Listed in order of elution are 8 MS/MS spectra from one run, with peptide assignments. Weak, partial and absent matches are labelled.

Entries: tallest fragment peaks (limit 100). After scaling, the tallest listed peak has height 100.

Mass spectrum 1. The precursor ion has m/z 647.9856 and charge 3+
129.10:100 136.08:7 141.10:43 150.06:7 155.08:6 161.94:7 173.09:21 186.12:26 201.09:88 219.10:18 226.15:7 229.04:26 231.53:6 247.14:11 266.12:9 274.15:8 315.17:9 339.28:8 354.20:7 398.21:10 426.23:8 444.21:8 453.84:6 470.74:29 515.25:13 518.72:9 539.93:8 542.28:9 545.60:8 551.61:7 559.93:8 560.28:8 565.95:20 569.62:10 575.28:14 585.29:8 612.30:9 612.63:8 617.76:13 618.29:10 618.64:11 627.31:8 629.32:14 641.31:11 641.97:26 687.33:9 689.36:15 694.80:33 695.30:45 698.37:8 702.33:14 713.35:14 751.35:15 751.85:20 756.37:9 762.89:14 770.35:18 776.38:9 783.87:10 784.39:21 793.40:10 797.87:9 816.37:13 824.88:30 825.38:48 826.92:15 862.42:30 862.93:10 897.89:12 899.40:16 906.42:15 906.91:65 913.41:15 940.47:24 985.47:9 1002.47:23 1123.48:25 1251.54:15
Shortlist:
1. KE(cam)EAPKAEPEKTEGAAEA (prob. 0.35)
2. (cam)-KEEAPKAEPEKTEGAAEA (prob. 0.20)
3. K(cam)EEAPKAEPEKTEGAAEA (prob. 0.15)
These differ only in where the modification sits.
Fragment matches, assuming the first:
219.10 → y(2)
776.38 → y(8)
1002.47 → y(10)
315.17 → b(2)
444.21 → b(3)
515.25 → b(4)
612.30 → b(5)
940.47 → b(8)
470.74 → b(8)(2+)
698.37 → b(12)(2+)
762.89 → b(13)(2+)
826.92 → b(15)(2+)
862.42 → b(16)(2+)
201.09 → y(2)-H2O
575.28 → b(10)-NH3(2+)
689.36 → b(12)-H2O(2+)
426.23 → internal EAPK
585.29 → internal PEKTE

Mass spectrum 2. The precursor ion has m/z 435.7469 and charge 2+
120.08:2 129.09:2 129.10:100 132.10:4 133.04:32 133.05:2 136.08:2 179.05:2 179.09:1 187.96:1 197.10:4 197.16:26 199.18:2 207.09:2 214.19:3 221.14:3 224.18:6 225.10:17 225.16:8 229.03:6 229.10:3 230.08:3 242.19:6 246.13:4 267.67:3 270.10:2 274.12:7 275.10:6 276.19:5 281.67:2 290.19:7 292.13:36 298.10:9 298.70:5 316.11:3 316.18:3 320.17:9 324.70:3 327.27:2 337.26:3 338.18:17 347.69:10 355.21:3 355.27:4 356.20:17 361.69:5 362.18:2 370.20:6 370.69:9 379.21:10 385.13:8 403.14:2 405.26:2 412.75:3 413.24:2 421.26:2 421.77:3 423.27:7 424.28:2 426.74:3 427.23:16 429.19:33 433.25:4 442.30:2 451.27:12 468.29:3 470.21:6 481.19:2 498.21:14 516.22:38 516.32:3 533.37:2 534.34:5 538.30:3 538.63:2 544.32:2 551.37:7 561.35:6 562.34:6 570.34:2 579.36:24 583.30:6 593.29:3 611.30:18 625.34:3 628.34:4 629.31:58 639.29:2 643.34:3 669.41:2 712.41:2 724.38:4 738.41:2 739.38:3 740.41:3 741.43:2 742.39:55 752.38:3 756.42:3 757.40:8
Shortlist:
1. KLLSHC(cam)L (prob. 0.99)
PTMs: carbamidomethylation on C6
Elemental formula: C38H67N11O10S
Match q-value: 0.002
Order not shown by the fragments: none
Fragment matches:
132.10 → y(1)
292.13 → y(2)
429.19 → y(3)
516.22 → y(4)
629.31 → y(5)
742.39 → y(6)
242.19 → b(2)
355.27 → b(3)
442.30 → b(4)
579.36 → b(5)
290.19 → b(5)(2+)
739.38 → b(6)
370.20 → b(6)(2+)
274.12 → y(2)-H2O
498.21 → y(4)-H2O
611.30 → y(5)-H2O
724.38 → y(6)-H2O
224.18 → b(2)-H2O
225.16 → b(2)-NH3
337.26 → b(3)-H2O
561.35 → b(5)-H2O
562.34 → b(5)-NH3
281.67 → b(5)-NH3(2+)
361.69 → b(6)-NH3(2+)
214.19 → a(2)
327.27 → a(3)
551.37 → a(5)
426.74 → precursor-H2O(2+)
427.23 → precursor-NH3(2+)
197.10 → internal SH-CO
207.09 → internal SH-H2O
225.10 → internal SH
298.10 → internal HC(cam)
320.17 → internal LSH-H2O
338.18 → internal LSH
385.13 → internal SHC(cam)
451.27 → internal LLSH
133.04 → imm C(cam)

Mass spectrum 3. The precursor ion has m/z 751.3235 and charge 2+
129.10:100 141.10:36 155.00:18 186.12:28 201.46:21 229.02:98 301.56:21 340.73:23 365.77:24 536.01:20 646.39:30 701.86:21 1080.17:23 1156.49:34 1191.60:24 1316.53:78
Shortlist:
1. KGC(cam)M(ox)ESINYNGVN (prob. 0.30)
2. KGSTAHFSGFESC(cam)S (prob. 0.05)
The evidence is split between these peptides.
Fragment matches, assuming the first:
1156.49 → y(10)
1316.53 → y(11)
186.12 → b(2)

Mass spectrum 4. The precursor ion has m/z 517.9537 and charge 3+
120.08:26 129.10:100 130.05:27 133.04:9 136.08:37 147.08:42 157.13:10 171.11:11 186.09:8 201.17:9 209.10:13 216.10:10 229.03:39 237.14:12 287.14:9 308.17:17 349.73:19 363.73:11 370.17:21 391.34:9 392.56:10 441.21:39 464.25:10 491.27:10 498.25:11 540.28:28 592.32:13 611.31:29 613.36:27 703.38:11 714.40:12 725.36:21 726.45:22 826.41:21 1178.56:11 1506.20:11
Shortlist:
1. KKVADALTNAVAHVD (prob. 0.99)
PTMs: none
Elemental formula: C67H114N20O22
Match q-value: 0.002
From protein: Hemoglobin subunit alpha (HBA1, P69905)
Organism: Homo sapiens
Order not shown by the fragments: V3-A6, H13-D15
Fragment matches:
370.17 → y(3)
441.21 → y(4)
540.28 → y(5)
611.31 → y(6)
725.36 → y(7)
826.41 → y(8)
129.10 → b(2)(2+)
613.36 → b(6)
726.45 → b(7)
363.73 → b(7)(2+)
703.38 → y(14)-H2O(2+)
171.11 → internal VA
186.09 → internal NA
209.10 → internal AH
216.10 → internal TN
237.14 → internal HV
308.17 → internal VAH

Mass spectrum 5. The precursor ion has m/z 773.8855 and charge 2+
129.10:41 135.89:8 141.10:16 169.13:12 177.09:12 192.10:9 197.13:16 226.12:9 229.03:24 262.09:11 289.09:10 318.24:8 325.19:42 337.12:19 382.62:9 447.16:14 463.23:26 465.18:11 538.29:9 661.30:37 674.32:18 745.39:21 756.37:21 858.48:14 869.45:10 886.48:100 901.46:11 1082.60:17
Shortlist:
1. (cam)-KYNPNVLPVQC(cam)TG (prob. 0.35)
2. K(cam)YNPNVLPVQC(cam)TG (prob. 0.05)
These differ only in where the modification sits.
Fragment matches, assuming the first:
177.09 → y(2)
337.12 → y(3)
465.18 → y(4)
661.30 → y(6)
463.23 → b(3)
674.32 → b(5)
886.48 → b(7)
1082.60 → b(9)
447.16 → y(4)-H2O
756.37 → b(6)-NH3
869.45 → b(7)-NH3
858.48 → a(7)
169.13 → internal PV-CO
197.13 → internal PV
325.19 → internal PVQ

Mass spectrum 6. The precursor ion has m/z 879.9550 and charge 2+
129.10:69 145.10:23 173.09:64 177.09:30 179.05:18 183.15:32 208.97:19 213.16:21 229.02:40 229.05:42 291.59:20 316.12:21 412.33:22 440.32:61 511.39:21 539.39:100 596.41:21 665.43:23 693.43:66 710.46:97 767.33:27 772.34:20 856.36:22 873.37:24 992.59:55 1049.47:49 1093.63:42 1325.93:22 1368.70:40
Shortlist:
1. KVIVVGNPANTN(deam)C(cam)LTAS (prob. 0.95)
PTMs: deamidation on N12 and carbamidomethylation on C13
Elemental formula: C74H127N21O26S
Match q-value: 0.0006
From protein: Malate dehydrogenase, cytoplasmic (MDH1, P40925)
Organism: Homo sapiens
Order not shown by the fragments: K1-V4, P8-N10, N12-C13, L14-T15, A16-S17
Fragment matches:
177.09 → y(2)
767.33 → y(7)
1049.47 → y(10)
440.32 → b(4)
539.39 → b(5)
596.41 → b(6)
710.46 → b(7)
992.59 → b(10)
1093.63 → b(11)
1368.70 → b(13)
693.43 → b(7)-NH3
412.33 → a(4)
145.10 → internal TA-CO
173.09 → internal TA
213.16 → internal VI

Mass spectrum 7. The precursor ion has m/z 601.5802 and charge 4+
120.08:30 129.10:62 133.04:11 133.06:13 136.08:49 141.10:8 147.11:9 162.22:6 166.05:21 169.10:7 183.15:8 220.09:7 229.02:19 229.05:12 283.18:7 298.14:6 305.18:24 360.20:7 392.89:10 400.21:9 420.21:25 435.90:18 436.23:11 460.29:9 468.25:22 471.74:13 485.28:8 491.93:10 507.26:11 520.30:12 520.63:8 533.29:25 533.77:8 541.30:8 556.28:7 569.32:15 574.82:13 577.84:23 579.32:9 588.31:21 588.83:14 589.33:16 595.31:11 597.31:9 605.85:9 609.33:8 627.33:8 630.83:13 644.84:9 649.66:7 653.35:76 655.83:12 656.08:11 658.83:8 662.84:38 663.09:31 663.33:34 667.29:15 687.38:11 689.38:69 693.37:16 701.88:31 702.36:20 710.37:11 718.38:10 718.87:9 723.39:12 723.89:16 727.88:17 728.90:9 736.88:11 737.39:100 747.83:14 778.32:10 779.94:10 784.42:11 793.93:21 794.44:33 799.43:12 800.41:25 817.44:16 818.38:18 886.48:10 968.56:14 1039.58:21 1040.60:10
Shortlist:
1. K(cam)RLEAELAAHEPAIQGVLDTGK (prob. 0.25)
2. KRLEAE(cam)LAAHEPAIQGVLDTGK (prob. 0.20)
3. KRLE(cam)AELAAHEPAIQGVLDTGK (prob. 0.20)
4. (cam)-KRLEAELAAHEPAIQGVLDTGK (prob. 0.05)
These differ only in where the modification sits.
Fragment matches, assuming the first:
147.11 → y(1)
305.18 → y(3)
420.21 → y(4)
533.29 → y(5)
689.38 → y(7)
817.44 → y(8)
718.38 → y(14)(2+)
784.42 → b(6)
968.56 → b(8)
1039.58 → b(9)
520.30 → b(9)(2+)
588.83 → b(10)(2+)
392.89 → b(10)(3+)
653.35 → b(11)(2+)
435.90 → b(11)(3+)
701.88 → b(12)(2+)
468.25 → b(12)(3+)
737.39 → b(13)(2+)
491.93 → b(13)(3+)
793.93 → b(14)(2+)
886.48 → b(16)(2+)
129.10 → y(1)-H2O
799.43 → y(8)-H2O
800.41 → y(8)-NH3
400.21 → y(8)-H2O(2+)
541.30 → y(11)-NH3(2+)
644.84 → b(11)-NH3(2+)
693.37 → b(12)-NH3(2+)
141.10 → internal PA-CO
169.10 → internal PA
298.14 → internal EPA
589.33 → b(10)(2+) 13C
794.44 → b(14)(2+) 13C

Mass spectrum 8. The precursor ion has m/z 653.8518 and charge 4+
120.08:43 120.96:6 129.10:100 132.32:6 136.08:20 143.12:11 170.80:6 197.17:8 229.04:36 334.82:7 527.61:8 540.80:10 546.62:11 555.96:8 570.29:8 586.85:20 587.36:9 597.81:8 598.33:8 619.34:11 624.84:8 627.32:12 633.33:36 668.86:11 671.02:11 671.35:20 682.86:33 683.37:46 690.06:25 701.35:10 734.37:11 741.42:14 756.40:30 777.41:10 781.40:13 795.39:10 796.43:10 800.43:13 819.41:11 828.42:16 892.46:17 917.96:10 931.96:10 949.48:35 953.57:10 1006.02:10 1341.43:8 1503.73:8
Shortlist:
1. KTKEQASH(cam)LGGAVFSGAGNIAAATGLV (prob. 0.20)
2. KTK(cam)EQASHLGGAVFSGAGNIAAATGLV (prob. 0.10)
3. KTKE(cam)QASHLGGAVFSGAGNIAAATGLV (prob. 0.05)
These differ only in where the modification sits.
Fragment matches, assuming the first:
540.80 → b(9)(2+)
597.81 → b(11)(2+)
633.33 → b(12)(2+)
682.86 → b(13)(2+)
756.40 → b(14)(2+)
828.42 → b(16)(2+)
892.46 → b(18)(2+)
949.48 → b(19)(2+)
1006.02 → b(20)(2+)
671.02 → b(20)(3+)
598.33 → b(5)-NH3
819.41 → b(16)-H2O(2+)
120.08 → imm F
671.35 → b(20)(3+) 13C
683.37 → b(13)(2+) 13C

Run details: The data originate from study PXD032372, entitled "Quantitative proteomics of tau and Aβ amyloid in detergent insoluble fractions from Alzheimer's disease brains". The sample analysed here came from Homo sapiens. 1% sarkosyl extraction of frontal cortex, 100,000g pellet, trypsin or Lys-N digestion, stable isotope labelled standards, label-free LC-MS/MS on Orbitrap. Recorded for this sample: material: frontal cortex; clinical group: Alzheimer's disease. Proteins were cut into peptides with Lys-N. The instrument in this experiment was Orbitrap Eclipse; ions were fragmented by HCD.